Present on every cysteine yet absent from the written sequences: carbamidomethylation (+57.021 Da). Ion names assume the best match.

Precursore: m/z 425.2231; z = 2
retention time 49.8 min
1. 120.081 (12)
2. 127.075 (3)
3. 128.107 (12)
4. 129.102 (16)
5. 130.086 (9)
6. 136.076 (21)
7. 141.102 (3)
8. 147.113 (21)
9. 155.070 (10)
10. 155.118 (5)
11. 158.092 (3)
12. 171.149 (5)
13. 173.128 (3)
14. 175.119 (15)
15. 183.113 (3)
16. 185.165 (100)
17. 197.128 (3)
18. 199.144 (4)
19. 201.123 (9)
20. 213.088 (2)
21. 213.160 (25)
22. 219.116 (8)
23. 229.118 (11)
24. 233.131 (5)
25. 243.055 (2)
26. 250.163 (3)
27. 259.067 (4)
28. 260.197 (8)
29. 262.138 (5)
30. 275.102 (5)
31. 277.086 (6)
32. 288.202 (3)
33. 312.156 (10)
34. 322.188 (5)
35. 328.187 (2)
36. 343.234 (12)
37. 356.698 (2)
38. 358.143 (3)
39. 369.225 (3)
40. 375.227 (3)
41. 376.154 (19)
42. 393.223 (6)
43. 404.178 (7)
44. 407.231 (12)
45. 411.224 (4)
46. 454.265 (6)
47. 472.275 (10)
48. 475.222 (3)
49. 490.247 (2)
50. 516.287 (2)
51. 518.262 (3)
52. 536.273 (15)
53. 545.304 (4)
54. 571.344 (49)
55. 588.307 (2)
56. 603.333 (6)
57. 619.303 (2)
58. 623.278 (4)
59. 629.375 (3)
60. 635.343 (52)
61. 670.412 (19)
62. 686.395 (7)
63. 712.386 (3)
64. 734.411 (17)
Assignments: [(129.10, "y1-H2O"), (130.09, "y1-NH3"), (147.11, "y1"), (183.11, "b2-CH4SO"), (219.12, "a2"), (262.14, "y2"), (375.23, "y3"), (393.22, "precursor-CH4SO++"), (411.22, "b4-CH4SO"), (475.22, "b4"), (490.25, "y4"), (588.31, "b5"), (603.33, "y5")]
Likeliest peptide: M[Oxidation]VLDIDK [moderate]

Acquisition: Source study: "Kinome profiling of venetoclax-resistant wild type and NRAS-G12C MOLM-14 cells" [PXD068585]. The origin of the sample is Homo sapiens. Recorded for this sample: strain: MOLM-14; material: cells; genotype: NRAS G12C; extract: multiplexed kinase inhibitor bead enrichment. Digestion was done with trypsin. Setup: Q Exactive HF, HCD.